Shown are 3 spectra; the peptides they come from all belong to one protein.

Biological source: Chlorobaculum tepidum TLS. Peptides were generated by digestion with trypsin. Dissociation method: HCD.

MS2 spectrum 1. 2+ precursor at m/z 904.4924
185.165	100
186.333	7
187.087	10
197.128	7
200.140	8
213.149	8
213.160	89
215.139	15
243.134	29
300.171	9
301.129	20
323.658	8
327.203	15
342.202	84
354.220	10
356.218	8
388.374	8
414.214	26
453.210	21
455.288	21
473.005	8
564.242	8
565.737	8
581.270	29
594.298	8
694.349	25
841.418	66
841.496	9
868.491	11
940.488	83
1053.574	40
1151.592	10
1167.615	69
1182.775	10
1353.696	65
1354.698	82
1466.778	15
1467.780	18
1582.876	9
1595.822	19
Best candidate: VIELWNLVFIQYDR [99%]
Matched peaks: 453.210 -> y3, 581.270 -> y4, 694.349 -> y5, 841.418 -> y6, 940.488 -> y7, 1053.574 -> y8, 1167.615 -> y9, 1353.696 -> y10, 1466.778 -> y11, 1595.822 -> y12, 213.160 -> b2, 342.202 -> b3, 455.288 -> b4, 868.491 -> b7, 564.242 -> y4-NH3, 185.165 -> a2, 215.139 -> internal IE-CO, 243.134 -> internal IE, 300.171 -> internal LW, 301.129 -> internal WN, 327.203 -> internal NLV, 356.218 -> internal IEL, 414.214 -> internal LWN, 1354.698 -> y10 iso1, 1467.780 -> y11 iso1

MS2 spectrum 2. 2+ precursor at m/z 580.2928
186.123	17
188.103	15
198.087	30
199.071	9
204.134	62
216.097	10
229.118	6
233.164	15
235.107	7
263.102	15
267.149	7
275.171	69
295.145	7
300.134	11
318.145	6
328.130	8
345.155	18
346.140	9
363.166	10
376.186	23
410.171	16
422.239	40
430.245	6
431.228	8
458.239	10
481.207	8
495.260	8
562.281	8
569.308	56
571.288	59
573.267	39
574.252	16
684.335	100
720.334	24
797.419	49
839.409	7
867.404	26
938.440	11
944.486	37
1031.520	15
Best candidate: QSFLDFFAGK [99%]
Matched peaks: 204.134 -> y2, 275.171 -> y3, 422.239 -> y4, 569.308 -> y5, 684.335 -> y6, 797.419 -> y7, 944.486 -> y8, 1031.520 -> y9, 216.097 -> b2, 363.166 -> b3, 186.123 -> y2-H2O, 198.087 -> b2-H2O, 199.071 -> b2-NH3, 345.155 -> b3-H2O, 346.140 -> b3-NH3, 458.239 -> b4-H2O, 573.267 -> b5-H2O, 574.252 -> b5-NH3, 720.334 -> b6-H2O, 867.404 -> b7-H2O, 938.440 -> b8-H2O, 188.103 -> a2, 571.288 -> precursor-H2O^2, 229.118 -> internal LD, 235.107 -> internal SF, 263.102 -> internal DF, 267.149 -> internal FF-CO, 295.145 -> internal FF, 376.186 -> internal FLD, 410.171 -> internal DFF, 481.207 -> internal DFFA

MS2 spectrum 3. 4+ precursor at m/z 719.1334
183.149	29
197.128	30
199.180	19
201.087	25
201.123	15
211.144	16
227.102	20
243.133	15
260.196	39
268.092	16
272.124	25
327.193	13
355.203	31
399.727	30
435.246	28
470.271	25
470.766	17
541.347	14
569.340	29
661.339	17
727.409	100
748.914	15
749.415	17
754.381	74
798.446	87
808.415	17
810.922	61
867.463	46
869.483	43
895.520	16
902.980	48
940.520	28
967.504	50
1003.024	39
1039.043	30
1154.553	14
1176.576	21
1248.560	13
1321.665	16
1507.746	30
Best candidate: RIEAVTGAAAEALLWQEYRDLQEIK [99%]
Matched peaks: 260.196 -> y2, 1321.665 -> y10, 661.339 -> y10^2, 1507.746 -> y11, 754.381 -> y11^2, 810.922 -> y12^2, 867.463 -> y13^2, 902.980 -> y14^2, 967.504 -> y15^2, 1003.024 -> y16^2, 470.271 -> b4, 569.340 -> b5, 727.409 -> b7, 798.446 -> b8, 399.727 -> b8^2, 869.483 -> b9, 435.246 -> b9^2, 940.520 -> b10, 470.766 -> b10^2, 355.203 -> b7-H2O^2, 541.347 -> a5, 201.087 -> internal EA, 201.123 -> internal VT, 243.133 -> internal IE, 272.124 -> internal AAE

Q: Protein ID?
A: Alanine--tRNA ligase (alaS, Q8KG04).

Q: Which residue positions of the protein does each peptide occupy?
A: QSFLDFFAGK (8-17), VIELWNLVFIQYDR (195-208), RIEAVTGAAAEALLWQEYRDLQEIK (700-724).

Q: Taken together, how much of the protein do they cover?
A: The peptides cover 49 of the 885 residues, i.e. 6%.